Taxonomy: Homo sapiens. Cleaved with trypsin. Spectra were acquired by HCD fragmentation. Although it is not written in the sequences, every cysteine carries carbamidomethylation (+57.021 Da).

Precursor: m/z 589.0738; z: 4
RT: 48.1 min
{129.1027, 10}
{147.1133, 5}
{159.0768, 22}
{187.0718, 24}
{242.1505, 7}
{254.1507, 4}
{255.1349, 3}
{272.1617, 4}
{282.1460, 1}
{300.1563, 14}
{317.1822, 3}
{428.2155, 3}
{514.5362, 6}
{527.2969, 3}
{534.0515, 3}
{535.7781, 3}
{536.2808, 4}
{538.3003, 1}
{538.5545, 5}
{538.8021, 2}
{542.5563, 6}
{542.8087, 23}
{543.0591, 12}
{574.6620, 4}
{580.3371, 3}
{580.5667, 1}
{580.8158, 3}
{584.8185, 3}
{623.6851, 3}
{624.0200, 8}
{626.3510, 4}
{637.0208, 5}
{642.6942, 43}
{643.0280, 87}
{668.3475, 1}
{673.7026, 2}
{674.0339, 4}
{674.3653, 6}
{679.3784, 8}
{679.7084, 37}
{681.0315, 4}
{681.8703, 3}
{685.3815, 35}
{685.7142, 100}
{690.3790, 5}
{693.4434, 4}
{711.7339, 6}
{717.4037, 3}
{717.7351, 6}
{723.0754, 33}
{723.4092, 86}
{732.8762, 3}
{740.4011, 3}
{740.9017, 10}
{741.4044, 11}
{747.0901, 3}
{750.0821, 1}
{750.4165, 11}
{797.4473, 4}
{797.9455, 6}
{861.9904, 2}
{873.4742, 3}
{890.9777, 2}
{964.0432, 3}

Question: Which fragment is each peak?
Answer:
* 147.1133 = y1
* 626.3510 = y11++
* 690.3790 = y12++
* 740.9017 = y13++
* 797.4473 = y14++
* 574.6620 = y15+++
* 623.6851 = y16+++
* 642.6942 = y17+++
* 685.3815 = y18+++
* 723.0754 = y19+++
* 542.5563 = y19++++
* 187.0718 = b2
* 300.1563 = b3
* 428.2155 = b4
* 129.1027 = y1-H2O
* 681.8703 = y12-NH3++
* 282.1460 = b3-H2O
* 159.0768 = a2
* 272.1617 = a3
* 584.8185 = precursor-NH3++++
* 643.0280 = y17+++ isotope
* 741.4044 = y13++ isotope
* 797.9455 = y14++ isotope

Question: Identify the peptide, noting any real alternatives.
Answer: DALQGFKITQNNAMKISFAKK
Probability correct: 0.99